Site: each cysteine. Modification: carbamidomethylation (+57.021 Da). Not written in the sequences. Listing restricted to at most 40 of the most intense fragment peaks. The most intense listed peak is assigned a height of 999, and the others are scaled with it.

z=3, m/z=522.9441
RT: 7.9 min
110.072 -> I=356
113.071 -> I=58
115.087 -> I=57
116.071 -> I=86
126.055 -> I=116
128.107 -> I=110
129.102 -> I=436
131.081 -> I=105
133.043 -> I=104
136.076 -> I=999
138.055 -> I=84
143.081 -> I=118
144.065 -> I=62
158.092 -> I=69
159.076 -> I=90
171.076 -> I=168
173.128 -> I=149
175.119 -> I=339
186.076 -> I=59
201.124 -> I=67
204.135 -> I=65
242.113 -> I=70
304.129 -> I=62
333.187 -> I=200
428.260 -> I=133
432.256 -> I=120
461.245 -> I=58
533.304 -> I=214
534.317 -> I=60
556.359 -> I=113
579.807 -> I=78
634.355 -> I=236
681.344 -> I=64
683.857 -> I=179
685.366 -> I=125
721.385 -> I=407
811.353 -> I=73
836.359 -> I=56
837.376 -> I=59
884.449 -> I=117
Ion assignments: y1 (175.119); y4 (428.260); y5 (556.359); y13(2+) (683.857); b2 (201.124); y1-17 (158.092); a2 (173.128); imm(C(cam)) (133.043)
Likeliest peptide: VTPRPACGGDKPGVR, probability 0.85
Modifications: only the fixed ones
Formula: C65H111N23O20S
Calculated mass: 1565.8096 Da
Matched intensity: 19%
Protein match: Aggrecan core protein (ACAN, P16112)
Measured neutral mass: 1565.810 Da

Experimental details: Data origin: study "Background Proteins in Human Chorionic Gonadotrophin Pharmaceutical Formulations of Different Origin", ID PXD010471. The material is from Homo sapiens. Peptides were produced with trypsin as the protease. Which instrument and fragmentation? Q Exactive and HCD.